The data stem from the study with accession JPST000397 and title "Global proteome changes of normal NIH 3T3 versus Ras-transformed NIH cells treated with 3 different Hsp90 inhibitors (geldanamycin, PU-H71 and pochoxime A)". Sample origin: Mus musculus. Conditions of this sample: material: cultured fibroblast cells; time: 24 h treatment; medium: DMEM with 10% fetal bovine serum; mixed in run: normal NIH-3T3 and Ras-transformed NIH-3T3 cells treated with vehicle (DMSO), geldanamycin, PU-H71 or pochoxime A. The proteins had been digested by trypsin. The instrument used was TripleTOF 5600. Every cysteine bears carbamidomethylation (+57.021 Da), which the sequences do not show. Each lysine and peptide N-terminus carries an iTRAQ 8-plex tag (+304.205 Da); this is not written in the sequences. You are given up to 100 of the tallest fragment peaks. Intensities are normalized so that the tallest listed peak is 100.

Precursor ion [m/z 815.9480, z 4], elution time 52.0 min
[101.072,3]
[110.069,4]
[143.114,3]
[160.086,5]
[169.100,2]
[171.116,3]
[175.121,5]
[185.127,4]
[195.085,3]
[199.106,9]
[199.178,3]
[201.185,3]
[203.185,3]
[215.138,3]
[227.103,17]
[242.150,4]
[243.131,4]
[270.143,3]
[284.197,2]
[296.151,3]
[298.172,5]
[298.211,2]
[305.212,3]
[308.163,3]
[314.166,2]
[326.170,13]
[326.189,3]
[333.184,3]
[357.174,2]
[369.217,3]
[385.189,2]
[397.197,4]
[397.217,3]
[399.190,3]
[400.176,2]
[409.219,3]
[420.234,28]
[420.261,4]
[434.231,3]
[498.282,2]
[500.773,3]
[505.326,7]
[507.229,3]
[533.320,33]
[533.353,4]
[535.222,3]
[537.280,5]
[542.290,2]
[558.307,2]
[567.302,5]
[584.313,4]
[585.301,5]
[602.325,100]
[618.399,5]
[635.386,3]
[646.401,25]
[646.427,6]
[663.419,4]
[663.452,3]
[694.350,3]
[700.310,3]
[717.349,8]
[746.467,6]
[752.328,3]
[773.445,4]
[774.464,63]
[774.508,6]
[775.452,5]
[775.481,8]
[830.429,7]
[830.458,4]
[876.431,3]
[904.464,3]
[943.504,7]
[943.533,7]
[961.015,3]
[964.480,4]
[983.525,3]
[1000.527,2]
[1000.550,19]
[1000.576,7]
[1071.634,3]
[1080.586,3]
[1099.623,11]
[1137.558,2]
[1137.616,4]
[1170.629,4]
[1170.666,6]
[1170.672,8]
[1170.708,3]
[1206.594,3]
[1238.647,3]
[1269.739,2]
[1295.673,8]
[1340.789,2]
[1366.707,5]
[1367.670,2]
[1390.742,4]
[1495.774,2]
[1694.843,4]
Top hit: DLLQPEVAVALLEAQAGTGHIIDPATSAR
Est. probability: 0.99
Other contenders: none close
Formula: C136[13C]7H238N39[15N]O46
Monoisotopic mass: 3259.7719 Da
Cleavages seen: 23 of 28
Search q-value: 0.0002
Source protein: Plectin (Plec, Q9QXS1)
Species: Mus musculus
Measured neutral mass: 3259.763 Da
Peak labels: y1 at 175.121, y3 at 333.184, y4 at 434.231, y6 at 602.325, y7 at 717.349, y8 at 830.429, y9 at 943.533, y10 at 1080.586, y11 at 1137.616, y12 at 1238.647, y13 at 1295.673, y14 at 1366.707, y17 at 1694.843, y18++ at 904.464, y19++ at 961.015, b1 at 420.234, b2 at 533.320, b3 at 646.401, b4 at 774.464, b6 at 1000.550, b7 at 1099.623, b8 at 1170.666, b9 at 1269.739, b10 at 1340.789, y6-H2O at 584.313, y6-NH3 at 585.301, b6-NH3 at 983.525, a2 at 505.326, a4 at 746.467, a7 at 1071.634, internal AL at 185.127, internal GH at 195.085, internal PE-CO at 199.106, internal PE at 227.103, internal LQ at 242.150, internal PAT at 270.143, internal VAL at 284.197, internal ALL at 298.211, internal PEV-H2O at 308.163, internal PEV at 326.170, internal PATS at 357.174, internal TGHI at 409.219, imm(Q) at 101.072, imm(H) at 110.069, tag ion at 305.212